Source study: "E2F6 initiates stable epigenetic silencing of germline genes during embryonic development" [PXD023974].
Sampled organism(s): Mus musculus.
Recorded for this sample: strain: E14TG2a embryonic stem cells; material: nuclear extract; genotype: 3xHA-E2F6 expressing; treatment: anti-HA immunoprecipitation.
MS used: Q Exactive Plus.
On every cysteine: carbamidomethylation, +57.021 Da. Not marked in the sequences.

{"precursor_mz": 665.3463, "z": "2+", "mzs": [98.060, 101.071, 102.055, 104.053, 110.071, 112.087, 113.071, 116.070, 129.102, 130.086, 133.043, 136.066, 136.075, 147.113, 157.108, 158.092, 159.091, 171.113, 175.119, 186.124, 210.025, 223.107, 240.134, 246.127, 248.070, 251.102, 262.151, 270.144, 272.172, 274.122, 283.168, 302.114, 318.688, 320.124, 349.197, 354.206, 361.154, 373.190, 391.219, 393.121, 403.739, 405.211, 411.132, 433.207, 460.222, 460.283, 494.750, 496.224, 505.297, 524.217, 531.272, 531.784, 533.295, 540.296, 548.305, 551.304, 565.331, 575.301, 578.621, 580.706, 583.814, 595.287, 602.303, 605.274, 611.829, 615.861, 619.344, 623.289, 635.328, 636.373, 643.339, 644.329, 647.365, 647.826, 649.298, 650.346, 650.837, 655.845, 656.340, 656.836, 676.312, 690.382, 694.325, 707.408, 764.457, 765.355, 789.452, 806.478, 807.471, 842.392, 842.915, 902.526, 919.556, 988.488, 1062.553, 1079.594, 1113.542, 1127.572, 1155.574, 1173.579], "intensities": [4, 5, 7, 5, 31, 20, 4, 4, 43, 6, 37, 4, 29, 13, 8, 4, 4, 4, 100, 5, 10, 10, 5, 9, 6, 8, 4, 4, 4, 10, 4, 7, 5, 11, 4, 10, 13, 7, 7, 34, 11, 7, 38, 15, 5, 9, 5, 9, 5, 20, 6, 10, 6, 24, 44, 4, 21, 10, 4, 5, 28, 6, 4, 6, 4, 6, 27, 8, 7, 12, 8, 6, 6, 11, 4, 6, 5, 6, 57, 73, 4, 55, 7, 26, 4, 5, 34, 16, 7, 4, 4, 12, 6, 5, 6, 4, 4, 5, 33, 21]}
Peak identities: 110.071 -> imm(H), 112.087 -> imm(R-NH3), 133.043 -> imm(C(cam)), 136.075 -> imm(Y), 157.108 -> y(1)-H2O, 158.092 -> y(1)-NH3, 171.113 -> int. VA, 175.119 -> y(1), 223.107 -> a(2), 240.134 -> int. AAP, 246.127 -> int. CL-CO, 248.070 -> int. SC, 251.102 -> b(2), 274.122 -> int. CL, 318.688 -> y(5) 2+, 354.206 -> y(6) 2+, 361.154 -> int. SCL, 373.190 -> int. CLV, 391.219 -> int. PHR, 393.121 -> b(3)-H2O, 403.739 -> y(7) 2+, 411.132 -> b(3), 460.222 -> int. SCLV, 460.283 -> y(8) 2+, 496.224 -> a(4), 524.217 -> b(4), 531.784 -> y(9)-NH3 2+, 540.296 -> y(9) 2+, 548.305 -> y(4)-NH3, 565.331 -> y(4), 575.301 -> y(10)-NH3 2+, 583.814 -> y(10) 2+, 595.287 -> a(5), 605.274 -> b(5)-H2O, 619.344 -> y(5)-NH3, 623.289 -> b(5), 636.373 -> y(5), 656.340 -> parent-H2O 2+, 656.836 -> parent-NH3 2+, 676.312 -> b(6)-H2O, 690.382 -> y(6)-NH3, 694.325 -> b(6), 707.408 -> y(6), 765.355 -> b(7), 789.452 -> y(7)-NH3, 806.478 -> y(7), 807.471 -> y(7) iso1, 902.526 -> y(8)-NH3, 919.556 -> y(8), 1062.553 -> y(9)-NH3, 1079.594 -> y(9), 1127.572 -> a(10), 1155.574 -> b(10)
Matches:
#1 YSCLVAAPHRR - 99%
Calculated mass: 1328.6772 Da | Precursor error: +0.7 ppm | Matched intensity: 76% | Bonds covered: 8 of 10 | Order taken from the database: P8-R10